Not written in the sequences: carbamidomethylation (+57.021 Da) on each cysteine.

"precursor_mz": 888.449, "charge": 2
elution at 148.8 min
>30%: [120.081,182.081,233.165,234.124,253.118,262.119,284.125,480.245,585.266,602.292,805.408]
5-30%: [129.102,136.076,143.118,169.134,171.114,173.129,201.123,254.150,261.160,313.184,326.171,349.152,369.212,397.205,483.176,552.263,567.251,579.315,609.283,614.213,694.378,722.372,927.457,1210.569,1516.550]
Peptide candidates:
  NFSGPVPDLPEGITVAY: 0.90
Modifications: none; Elemental formula: C82H122N18O26; Calculated monoisotopic mass: 1774.8778 Da; Cleavages seen: 7 of 16; Observed mass: 1774.883 Da
Assigned peaks:
120.081	imm F
136.076	imm Y
143.118	int(GI-CO)
171.114	int(GI)
173.129	int(TV-CO)
182.081	y(1)
201.123	int(TV)
234.124	a(2)
253.118	y(2)
254.150	int(GPV)
262.119	b(2)
284.125	int(PEG)
326.171	int(PDL)
349.152	b(3)
397.205	int(LPEG)
552.263	int(PDLPE)
585.266	b(6)-NH3
602.292	b(6)
609.283	int(PDLPEG)
927.457	b(9)
1210.569	b(12)

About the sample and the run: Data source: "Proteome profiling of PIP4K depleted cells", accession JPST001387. Material from Homo sapiens was analysed. The sample: strain: U2OS; material: cells. Proteolysis: trypsin. Instrument | Q Exactive.